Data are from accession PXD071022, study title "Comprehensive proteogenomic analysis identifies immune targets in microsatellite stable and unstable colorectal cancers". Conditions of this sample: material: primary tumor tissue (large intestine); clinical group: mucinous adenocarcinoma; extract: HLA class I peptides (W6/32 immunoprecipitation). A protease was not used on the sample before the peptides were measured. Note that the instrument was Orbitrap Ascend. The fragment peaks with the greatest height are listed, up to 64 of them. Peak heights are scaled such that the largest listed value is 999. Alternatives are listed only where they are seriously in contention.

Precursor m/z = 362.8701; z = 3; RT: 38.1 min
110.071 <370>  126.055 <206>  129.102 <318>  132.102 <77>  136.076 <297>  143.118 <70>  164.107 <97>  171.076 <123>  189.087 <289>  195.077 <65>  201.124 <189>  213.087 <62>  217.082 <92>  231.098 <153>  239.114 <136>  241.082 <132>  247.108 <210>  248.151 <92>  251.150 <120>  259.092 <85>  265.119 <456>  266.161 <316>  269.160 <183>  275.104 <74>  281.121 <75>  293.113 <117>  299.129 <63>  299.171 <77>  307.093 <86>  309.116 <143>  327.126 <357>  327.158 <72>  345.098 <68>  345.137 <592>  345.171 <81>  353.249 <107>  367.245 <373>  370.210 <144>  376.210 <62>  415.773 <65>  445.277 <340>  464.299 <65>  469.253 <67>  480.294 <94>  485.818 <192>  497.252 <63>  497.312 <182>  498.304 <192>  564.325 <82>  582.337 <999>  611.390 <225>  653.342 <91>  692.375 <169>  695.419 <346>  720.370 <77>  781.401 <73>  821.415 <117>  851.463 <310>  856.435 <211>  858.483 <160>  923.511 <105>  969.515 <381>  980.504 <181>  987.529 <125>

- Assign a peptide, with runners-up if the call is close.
  VEYIHKQGI, probability 99%

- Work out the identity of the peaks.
  110.071 imm H | 132.102 y1+ | 136.076 imm Y | 201.124 a2+ | 299.171 y3-H2O+ | 445.277 y4+ | 469.253 b8-H2O++ | 582.337 y5+ | 695.419 y6+ | 858.483 y7+ | 969.515 y8-H2O+ | 987.529 y8+